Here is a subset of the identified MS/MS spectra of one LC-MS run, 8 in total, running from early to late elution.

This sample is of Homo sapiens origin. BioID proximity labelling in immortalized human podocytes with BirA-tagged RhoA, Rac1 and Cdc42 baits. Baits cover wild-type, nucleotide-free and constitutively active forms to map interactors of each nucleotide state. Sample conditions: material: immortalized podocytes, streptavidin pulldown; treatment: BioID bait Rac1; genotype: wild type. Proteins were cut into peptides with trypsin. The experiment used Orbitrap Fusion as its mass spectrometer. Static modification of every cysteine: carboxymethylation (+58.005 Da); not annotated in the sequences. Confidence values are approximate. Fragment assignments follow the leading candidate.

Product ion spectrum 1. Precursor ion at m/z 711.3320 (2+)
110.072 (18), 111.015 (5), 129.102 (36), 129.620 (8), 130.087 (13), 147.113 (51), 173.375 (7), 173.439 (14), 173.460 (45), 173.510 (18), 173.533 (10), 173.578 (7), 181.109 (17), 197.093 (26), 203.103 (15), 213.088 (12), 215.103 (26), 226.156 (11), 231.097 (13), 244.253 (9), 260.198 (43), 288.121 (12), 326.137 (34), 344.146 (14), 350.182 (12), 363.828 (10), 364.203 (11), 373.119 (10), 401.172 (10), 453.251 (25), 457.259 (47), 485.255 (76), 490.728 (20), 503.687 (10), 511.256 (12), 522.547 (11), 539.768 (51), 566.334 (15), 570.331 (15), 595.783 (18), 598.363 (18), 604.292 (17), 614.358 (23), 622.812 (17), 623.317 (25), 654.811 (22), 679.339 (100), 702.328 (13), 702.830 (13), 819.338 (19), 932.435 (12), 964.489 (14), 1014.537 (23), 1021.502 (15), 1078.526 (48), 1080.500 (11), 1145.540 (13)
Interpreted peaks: 147.113 is y_1 +K, 260.198 is y_2 +I, 964.489 is y_8, 1021.502 is y_9 +G, 511.256 is y_9²⁺, 1078.526 is y_10 +G, 539.768 is y_10²⁺, 604.292 is y_11²⁺ +E, 654.811 is y_12²⁺ +T, 215.103 is b_2 +(ac)-AT, 344.146 is b_3 +E, 401.172 is b_4 +G, 129.102 is y_1-H2O, 130.087 is y_1-NH3, 595.783 is y_11-NH3²⁺, 622.812 is y_12-CH4SO²⁺, 197.093 is b_2-H2O, 326.137 is b_3-H2O, 679.339 is precursor-CH4SO²⁺, 702.328 is precursor-H2O²⁺, 702.830 is precursor-NH3²⁺, 288.121 is int TEG, 623.317 is y_12-CH4SO²⁺+i
Assignment: (ac)-ATEGGGKEM(ox)NEIK
Posterior probability: 0.99
Close rivals: none

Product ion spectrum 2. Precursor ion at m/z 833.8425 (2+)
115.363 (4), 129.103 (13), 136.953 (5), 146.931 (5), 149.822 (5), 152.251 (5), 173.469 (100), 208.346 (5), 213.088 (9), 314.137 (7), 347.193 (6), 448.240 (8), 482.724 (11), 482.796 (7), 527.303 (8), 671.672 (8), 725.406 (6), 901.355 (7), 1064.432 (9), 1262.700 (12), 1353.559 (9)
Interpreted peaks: 347.193 is y_3 +AEK, 448.240 is y_4 +T, 901.355 is y_7 +CYE, 1064.432 is y_8 +Y, 1353.559 is y_11 +TST, 314.137 is b_3 +TPD, 129.103 is y_1-H2O
Assignment: TPDTSTYCYETAEK
Posterior probability: 0.90
Close rivals: none

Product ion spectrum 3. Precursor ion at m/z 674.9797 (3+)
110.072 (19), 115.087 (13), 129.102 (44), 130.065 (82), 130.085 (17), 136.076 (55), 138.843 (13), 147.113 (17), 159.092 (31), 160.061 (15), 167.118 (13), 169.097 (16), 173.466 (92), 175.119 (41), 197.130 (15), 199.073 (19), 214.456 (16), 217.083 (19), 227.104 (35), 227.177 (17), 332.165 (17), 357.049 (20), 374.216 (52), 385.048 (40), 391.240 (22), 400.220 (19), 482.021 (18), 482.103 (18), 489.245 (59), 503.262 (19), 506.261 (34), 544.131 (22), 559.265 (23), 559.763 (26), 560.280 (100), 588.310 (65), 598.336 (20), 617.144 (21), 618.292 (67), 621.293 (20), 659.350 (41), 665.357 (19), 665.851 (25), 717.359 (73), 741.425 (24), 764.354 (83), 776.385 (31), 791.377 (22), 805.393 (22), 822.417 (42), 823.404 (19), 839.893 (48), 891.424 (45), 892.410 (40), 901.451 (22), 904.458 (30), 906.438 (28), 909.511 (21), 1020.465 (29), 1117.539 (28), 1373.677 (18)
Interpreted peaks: 175.119 is y_1 +R, 374.216 is y_4 +AAG, 489.245 is y_5 +D, 588.310 is y_6 +V, 717.359 is y_7 +E, 891.424 is y_9 +SS, 1020.465 is y_10 +E, 559.265 is y_11²⁺ +P, 892.410 is y_17²⁺, 906.438 is b_9, 115.087 is a_2, 391.240 is int PPPV, 559.763 is y_11²⁺+i
Assignment: AAPPPVDEEPESSEVDAAGR
Posterior probability: 0.90
Close rivals: none

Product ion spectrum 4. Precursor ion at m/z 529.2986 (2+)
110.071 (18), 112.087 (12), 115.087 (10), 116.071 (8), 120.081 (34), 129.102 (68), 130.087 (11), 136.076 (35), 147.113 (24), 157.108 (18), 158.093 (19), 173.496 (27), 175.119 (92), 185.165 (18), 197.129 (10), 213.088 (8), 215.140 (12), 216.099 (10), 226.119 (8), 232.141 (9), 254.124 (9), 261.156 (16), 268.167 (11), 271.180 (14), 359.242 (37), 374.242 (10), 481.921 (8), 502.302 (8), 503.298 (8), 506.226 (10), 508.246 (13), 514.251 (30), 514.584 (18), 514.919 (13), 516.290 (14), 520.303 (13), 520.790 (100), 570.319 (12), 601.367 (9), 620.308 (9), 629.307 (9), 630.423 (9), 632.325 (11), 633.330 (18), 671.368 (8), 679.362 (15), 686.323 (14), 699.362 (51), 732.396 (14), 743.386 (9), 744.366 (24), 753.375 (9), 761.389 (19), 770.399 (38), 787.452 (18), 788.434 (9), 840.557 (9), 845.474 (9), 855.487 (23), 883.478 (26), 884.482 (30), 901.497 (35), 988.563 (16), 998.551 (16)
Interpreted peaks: 175.119 is y_1 +R, 359.242 is y_3 +AL, 601.367 is y_5 +IE, 787.452 is y_6 +W, 901.497 is y_7 +N, 570.319 is b_4, 699.362 is b_5 +E, 770.399 is b_6 +A, 883.478 is b_7 +L, 157.108 is y_1-H2O, 158.093 is y_1-NH3, 271.180 is y_2-NH3, 884.482 is y_7-NH3, 254.124 is b_2-NH3, 753.375 is b_6-NH3, 671.368 is a_5, 855.487 is a_7, 520.303 is precursor-H2O²⁺, 520.790 is precursor-NH3²⁺, 112.087 is Imm-R-NH3
Assignment: RNWIEALR
Posterior probability: 0.99
Close rivals: none

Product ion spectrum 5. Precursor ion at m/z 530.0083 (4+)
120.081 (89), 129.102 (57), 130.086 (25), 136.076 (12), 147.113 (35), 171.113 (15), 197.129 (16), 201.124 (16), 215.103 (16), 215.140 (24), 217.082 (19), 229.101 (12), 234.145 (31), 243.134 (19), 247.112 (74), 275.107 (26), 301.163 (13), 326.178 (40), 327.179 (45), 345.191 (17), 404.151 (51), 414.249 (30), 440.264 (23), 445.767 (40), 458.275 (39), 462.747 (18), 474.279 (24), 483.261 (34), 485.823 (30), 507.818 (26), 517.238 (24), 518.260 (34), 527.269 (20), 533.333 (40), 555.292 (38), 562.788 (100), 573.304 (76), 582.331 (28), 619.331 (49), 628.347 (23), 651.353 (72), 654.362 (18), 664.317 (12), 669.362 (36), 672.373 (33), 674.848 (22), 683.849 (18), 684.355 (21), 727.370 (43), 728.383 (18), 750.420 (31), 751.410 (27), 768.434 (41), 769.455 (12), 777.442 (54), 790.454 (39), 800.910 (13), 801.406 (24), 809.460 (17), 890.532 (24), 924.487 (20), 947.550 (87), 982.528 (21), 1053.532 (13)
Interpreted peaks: 147.113 is y_1 +K, 809.460 is y_6, 924.487 is y_7 +D, 462.747 is y_7²⁺, 1053.532 is y_8 +E, 527.269 is y_8²⁺, 562.788 is y_9²⁺ +A, 619.331 is y_10²⁺ +L, 683.849 is y_11²⁺ +E, 727.370 is y_12²⁺ +S, 800.910 is y_13²⁺ +F, 275.107 is b_2 +CL, 404.151 is b_3 +E, 517.238 is b_4 +L, 129.102 is y_1-H2O, 130.086 is y_1-NH3, 518.260 is y_8-H2O²⁺, 674.848 is y_11-H2O²⁺, 247.112 is a_2, 120.081 is Imm-F, 136.076 is Imm-Y, 684.355 is y_11²⁺+i, 801.406 is y_13²⁺+i
Assignment: CLELFSELAEDKENYKK
Posterior probability: 0.99
Close rivals: none

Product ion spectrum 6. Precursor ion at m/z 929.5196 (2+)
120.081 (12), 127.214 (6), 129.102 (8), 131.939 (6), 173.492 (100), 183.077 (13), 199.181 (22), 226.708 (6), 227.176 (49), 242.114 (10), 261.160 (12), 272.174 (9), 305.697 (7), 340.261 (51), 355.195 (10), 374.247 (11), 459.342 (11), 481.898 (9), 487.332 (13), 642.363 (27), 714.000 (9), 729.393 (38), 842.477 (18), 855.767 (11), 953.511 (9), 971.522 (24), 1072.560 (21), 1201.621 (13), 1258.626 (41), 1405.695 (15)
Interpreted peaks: 272.174 is y_2 +PR, 642.363 is y_6, 729.393 is y_7 +S, 842.477 is y_8 +L, 971.522 is y_9 +E, 1072.560 is y_10 +T, 1201.621 is y_11 +E, 1258.626 is y_12 +G, 1405.695 is y_13 +F, 227.176 is b_2 +IL, 340.261 is b_3 +L, 953.511 is y_9-H2O, 199.181 is a_2, 261.160 is int LF, 374.247 is int LLF, 487.332 is int LLLF, 120.081 is Imm-F
Assignment: ILLLFGETELSPTATPR
Posterior probability: 0.99
Close rivals: none

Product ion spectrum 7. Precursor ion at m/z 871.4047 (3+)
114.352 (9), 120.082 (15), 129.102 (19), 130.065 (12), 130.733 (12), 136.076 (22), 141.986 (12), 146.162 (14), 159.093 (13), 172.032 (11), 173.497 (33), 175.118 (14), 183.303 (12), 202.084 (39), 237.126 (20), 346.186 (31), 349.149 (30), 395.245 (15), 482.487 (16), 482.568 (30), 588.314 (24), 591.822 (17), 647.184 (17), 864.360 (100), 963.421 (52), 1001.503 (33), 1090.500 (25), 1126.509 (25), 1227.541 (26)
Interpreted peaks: 175.118 is y_1 +R, 346.186 is y_3 +GN, 588.314 is y_5 +LE, 864.360 is y_7 +CD, 963.421 is y_8 +V, 1227.541 is y_10 +TY, 1090.500 is b_9, 120.082 is Imm-F, 136.076 is Imm-Y, 159.093 is Imm-W
Assignment: KEPEAFDWSPVVTYVCDLEGNR
Posterior probability: 0.90
Close rivals: none

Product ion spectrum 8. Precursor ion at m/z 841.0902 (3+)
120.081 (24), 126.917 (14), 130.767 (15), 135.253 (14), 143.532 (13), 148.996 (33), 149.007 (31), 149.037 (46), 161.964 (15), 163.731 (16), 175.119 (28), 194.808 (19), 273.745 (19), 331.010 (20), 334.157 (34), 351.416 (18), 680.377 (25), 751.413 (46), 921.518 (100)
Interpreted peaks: 175.119 is y_1 +R, 680.377 is y_5, 751.413 is y_6 +A, 921.518 is y_8 +GL, 334.157 is b_2 +FW, 120.081 is Imm-F
Assignment: FWLADCHQVLETVGLATQLYR
Posterior probability: 0.90
Close rivals: none